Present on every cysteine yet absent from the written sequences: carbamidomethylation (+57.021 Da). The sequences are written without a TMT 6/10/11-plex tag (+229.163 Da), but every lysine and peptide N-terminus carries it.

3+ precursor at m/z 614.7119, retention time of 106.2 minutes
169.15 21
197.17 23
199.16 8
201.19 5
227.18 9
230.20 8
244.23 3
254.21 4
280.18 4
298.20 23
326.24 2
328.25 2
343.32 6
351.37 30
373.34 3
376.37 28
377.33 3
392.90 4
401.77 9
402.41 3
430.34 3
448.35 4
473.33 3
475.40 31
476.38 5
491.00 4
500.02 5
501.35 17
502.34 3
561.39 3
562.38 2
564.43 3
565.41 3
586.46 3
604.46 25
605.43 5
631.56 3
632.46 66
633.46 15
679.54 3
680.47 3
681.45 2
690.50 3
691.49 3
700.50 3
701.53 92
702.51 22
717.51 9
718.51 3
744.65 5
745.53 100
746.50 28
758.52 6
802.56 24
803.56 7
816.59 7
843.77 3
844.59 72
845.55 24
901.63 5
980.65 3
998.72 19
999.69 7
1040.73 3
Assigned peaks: 376.37 is y1 +K; 475.40 is y2 +V; 604.46 is y3 +E; 701.53 is y4 +P; 351.37 is y4^2+; 802.56 is y5 +T; 401.77 is y5^2+; 901.63 is y6 +V; 998.72 is y7 +P; 500.02 is y7^2+; 343.32 is b1 +L; 430.34 is b2 +S; 501.35 is b3 +A; 632.46 is b4 +M; 745.53 is b5 +L; 844.59 is b6 +V; 1040.73 is b8 +PV; 586.46 is y3-H2O; 980.65 is y7-H2O; 402.41 is a2; 473.33 is a3; 717.51 is a5; 377.33 is y1 isotope; 476.38 is y2 isotope; 502.34 is b3 isotope; 605.43 is y3 isotope; 633.46 is b4 isotope; 702.51 is y4 isotope; 746.50 is b5 isotope; 803.56 is y5 isotope; 845.55 is b6 isotope; 999.69 is y7 isotope
ID: LSAMLVPVTPEVK - 0.99
Calculated monoisotopic mass: 1841.1102 Da; Precursor error: +2.0 ppm; Share of listed intensity explained: 79%; Bonds covered: 12 of 12; From protein: High mobility group nucleosome-binding domain-containing protein 5 (HMGN5, P82970); Protein positions: 23-35; Neutral mass: 1841.114 Da; Residues the ladder does not order: none

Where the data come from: Sample source (organism): Homo sapiens. Digest: trypsin. For these measurements the instrument was Orbitrap Fusion and fragmentation was done by HCD. MS2 resolution: low (0.5 m/z tolerance).